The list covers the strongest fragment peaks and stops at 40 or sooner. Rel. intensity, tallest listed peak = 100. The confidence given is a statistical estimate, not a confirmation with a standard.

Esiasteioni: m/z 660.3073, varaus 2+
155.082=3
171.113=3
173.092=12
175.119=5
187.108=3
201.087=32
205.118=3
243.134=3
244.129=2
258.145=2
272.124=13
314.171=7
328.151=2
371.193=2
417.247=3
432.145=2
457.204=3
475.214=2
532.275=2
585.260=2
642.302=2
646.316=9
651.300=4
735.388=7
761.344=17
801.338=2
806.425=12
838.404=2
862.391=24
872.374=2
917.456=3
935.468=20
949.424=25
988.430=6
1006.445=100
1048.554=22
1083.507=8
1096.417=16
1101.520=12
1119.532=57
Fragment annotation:
internal LG 171.113
a(2) 173.092
y(1) 175.119
b(2) 201.087
internal EL 243.134
internal LGS 258.145
b(3) 314.171
b(4) 371.193
y(3) 417.247
y(8)(2+) 475.214
y(4) 532.275
y(5) 646.316
p-H2O(2+) 651.300
y(6) 761.344
y(7) 862.391
y(8) 949.424
y(9)-H2O 988.430
y(9) 1006.445
y(10)-H2O 1101.520
y(10) 1119.532
Plausible peptides:
* AELGSTDNDLER	near certain, 99%
Modifications: none; Elemental formula: C52H86N16O24; Calculated mass: 1318.6001 Da; Precursor mass error: -0.0 ppm; Matched intensity: 72%; Species: Homo sapiens

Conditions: The sample was taken from Homo sapiens. Conditions of this sample: strain: Jurkat T cells with heavy-labelled Raji B cells; material: PD-1-OST affinity-purified complexes from cell lysate; extract: Strep-Tactin affinity purification. Protease: trypsin. The instrument was Orbitrap Fusion Lumos. Charge deconvolution was applied to those fragments whose charge was readable.